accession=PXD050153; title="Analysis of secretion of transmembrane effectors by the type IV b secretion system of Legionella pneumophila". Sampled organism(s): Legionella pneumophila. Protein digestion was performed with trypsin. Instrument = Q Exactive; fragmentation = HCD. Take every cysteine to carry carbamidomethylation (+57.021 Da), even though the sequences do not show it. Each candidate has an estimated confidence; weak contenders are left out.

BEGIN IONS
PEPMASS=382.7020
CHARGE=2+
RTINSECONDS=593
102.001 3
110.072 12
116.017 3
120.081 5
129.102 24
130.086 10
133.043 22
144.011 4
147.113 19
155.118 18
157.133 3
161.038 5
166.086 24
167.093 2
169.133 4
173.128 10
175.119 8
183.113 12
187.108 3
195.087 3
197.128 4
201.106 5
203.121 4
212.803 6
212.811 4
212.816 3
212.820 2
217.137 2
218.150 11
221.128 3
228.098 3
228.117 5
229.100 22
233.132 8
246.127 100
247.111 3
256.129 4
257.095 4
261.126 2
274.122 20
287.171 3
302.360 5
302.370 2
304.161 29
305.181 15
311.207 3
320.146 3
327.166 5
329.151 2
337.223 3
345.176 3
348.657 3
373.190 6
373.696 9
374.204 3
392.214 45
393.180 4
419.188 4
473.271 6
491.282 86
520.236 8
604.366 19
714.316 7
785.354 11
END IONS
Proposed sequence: CLVSSAK
How sure: 99%
Modified residues: only the fixed ones; Chemical formula: C31H57N9O11S; Monoisotopic mass: 763.3898 Da; Precursor mass error: -0.5 ppm; Matched intensity: 58%; Bonds covered: 6 of 6; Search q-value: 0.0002; Stretches of unproven order: none
Peak assignments:
* 147.113 = y1
* 218.150 = y2
* 305.181 = y3
* 392.214 = y4
* 491.282 = y5
* 604.366 = y6
* 274.122 = b2
* 373.190 = b3
* 129.102 = y1-H2O
* 130.086 = y1-NH3
* 287.171 = y3-H2O
* 374.204 = y4-H2O
* 473.271 = y5-H2O
* 133.043 = a1
* 246.127 = a2
* 373.696 = parent-H2O++
* 187.108 = internal VS
* 345.176 = internal VSSA